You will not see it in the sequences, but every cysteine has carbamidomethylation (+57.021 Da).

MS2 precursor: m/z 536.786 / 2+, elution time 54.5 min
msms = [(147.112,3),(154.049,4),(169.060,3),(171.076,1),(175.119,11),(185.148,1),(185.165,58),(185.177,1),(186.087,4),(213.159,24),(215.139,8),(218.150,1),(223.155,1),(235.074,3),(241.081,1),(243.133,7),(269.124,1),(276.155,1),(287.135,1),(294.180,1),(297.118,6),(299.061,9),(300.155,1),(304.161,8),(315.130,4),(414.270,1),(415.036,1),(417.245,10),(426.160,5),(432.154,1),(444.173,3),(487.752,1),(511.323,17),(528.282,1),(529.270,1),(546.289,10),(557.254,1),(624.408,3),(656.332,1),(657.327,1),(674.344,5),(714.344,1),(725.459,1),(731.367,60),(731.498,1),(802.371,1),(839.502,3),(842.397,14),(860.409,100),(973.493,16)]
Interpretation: VLEGQEIER
Reliability: secure, 99%
Modified residues: none; Molecular formula: C45H77N13O17; Monoisotopic mass: 1071.5560 Da; Protein match: Protein translocase subunit SecA (secA, Q6MR29); Neutral mass: 1071.557 Da; Residues whose order the peaks leave open: none
Peak annotations:
y1: 175.119
a2: 185.165
int GQ: 186.087
b2: 213.159
int LE-28: 215.139
int LE: 243.133
y2-17: 287.135
int EGQ-18: 297.118
int LEG: 300.155
y2: 304.161
int EGQ: 315.130
y3: 417.245
int EGQE: 444.173
y4: 546.289
y5: 674.344
y6-17: 714.344
y6: 731.367
y7-18: 842.397
y7: 860.409
y8: 973.493
Looks chimeric with: SM(+15.99)NTLPPVAK (2+, m/z 537.29): y1 147.112, y2 218.150, b2 235.074, y4 414.270, y5 511.323, y6 624.408, y7 725.459, y8 839.502

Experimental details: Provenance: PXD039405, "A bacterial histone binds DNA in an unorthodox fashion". Conditions of this sample: organism: Bdellovibrio bacteriovorus; material: cells; extract: whole cell extract; method: Q Exactive, HCD, 120 min gradient. The peptides come from proteins digested with trypsin. Ion dissociation was performed by HCD.